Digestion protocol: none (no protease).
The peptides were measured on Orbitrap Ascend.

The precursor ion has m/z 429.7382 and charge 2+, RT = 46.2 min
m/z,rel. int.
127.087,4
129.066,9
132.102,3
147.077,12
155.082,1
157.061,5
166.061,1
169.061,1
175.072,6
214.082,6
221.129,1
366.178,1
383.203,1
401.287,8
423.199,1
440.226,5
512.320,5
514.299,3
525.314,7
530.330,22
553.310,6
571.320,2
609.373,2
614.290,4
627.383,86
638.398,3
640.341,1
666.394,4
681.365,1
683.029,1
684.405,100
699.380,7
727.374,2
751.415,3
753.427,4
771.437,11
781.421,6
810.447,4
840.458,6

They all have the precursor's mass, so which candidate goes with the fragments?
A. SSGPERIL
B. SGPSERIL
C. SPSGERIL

(A)
Counting the matched b and y ions gives 9 for A, 6 for B and 6 for C.

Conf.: secure
Matched peaks:
* 132.102 = y1
* 401.287 = y3
* 530.330 = y4
* 627.383 = y5
* 684.405 = y6
* 771.437 = y7
* 175.072 = b2
* 614.290 = b6
* 727.374 = b7
* 512.320 = y4-18
* 609.373 = y5-18
* 666.394 = y6-18
* 753.427 = y7-18
* 157.061 = b2-18
* 214.082 = b3-18
* 147.077 = a2
* 699.380 = a7
* 127.087 = internal-GP-28
* 155.082 = internal-GP
* 383.203 = internal-PER
* 440.226 = internal-GPER